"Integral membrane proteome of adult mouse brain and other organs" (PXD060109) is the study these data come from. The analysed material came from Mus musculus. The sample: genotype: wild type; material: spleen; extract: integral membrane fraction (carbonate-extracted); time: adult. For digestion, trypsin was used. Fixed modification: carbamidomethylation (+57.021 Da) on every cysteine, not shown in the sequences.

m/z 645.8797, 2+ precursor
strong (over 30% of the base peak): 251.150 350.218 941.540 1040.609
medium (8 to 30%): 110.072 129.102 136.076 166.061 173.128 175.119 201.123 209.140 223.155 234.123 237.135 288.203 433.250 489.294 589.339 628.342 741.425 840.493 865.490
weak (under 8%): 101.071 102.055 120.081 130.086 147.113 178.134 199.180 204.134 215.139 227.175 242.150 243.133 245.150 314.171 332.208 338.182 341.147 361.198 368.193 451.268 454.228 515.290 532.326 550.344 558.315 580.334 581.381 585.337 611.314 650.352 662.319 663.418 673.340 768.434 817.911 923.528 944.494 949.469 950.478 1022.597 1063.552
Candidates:
  LHVTVLPNELR: confident
Chemical formula: C58H99N17O16
Calculated monoisotopic mass: 1289.7456 Da
Intensity explained: 72%
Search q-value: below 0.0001
Organism: Mus musculus
Residues whose order the peaks leave open: P7-E9
Identified fragments:
102.055  immonium E
110.072  immonium H
173.128  internal VT-CO
175.119  y1
201.123  internal VT
209.140  internal HV-CO
215.139  internal EL-CO
223.155  a2
237.135  internal HV
243.133  internal EL
251.150  b2
288.203  y2
338.182  internal HVT
341.147  internal PNE
350.218  b3
451.268  b4
454.228  internal LPNE
532.326  b5-H2O
580.334  y10-H2O++
589.339  y10++
611.314  y5-NH3
628.342  y5
663.418  b6
741.425  y6
840.493  y7
923.528  y8-H2O
941.540  y8
1022.597  y9-H2O
1040.609  y9